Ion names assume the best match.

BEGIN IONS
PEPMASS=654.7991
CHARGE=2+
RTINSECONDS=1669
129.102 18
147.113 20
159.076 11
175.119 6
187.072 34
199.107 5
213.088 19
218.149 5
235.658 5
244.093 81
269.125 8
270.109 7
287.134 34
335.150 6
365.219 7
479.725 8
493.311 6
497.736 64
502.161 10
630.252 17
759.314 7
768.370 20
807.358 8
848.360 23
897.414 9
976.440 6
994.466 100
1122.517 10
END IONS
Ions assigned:
147.113: y1
218.149: y2
365.219: y3
493.311: y4
768.370: y6
897.414: y7
994.466: y8
497.736: y8++
1122.517: y10
187.072: b2
244.093: b3
129.102: y1-H2O
159.076: a2
502.161: internal PEC[Carbamidomethyl]D
630.252: internal PEC[Carbamidomethyl]DK
Putative peptide: GEGAPEC[Carbamidomethyl]DKFAK
Conf.: 99%
PTMs: carbamidomethylation on C7 | Formula: C55H85N15O20S | Precursor mass error: +1.6 ppm | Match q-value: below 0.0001

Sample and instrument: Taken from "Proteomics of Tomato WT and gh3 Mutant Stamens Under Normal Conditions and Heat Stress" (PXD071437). Sample origin: Solanum lycopersicum. Sample details: strain: Micro-Tom; material: stamens from 10 mm floral buds. Proteolysis was carried out with trypsin. Spectra were acquired on Q Exactive.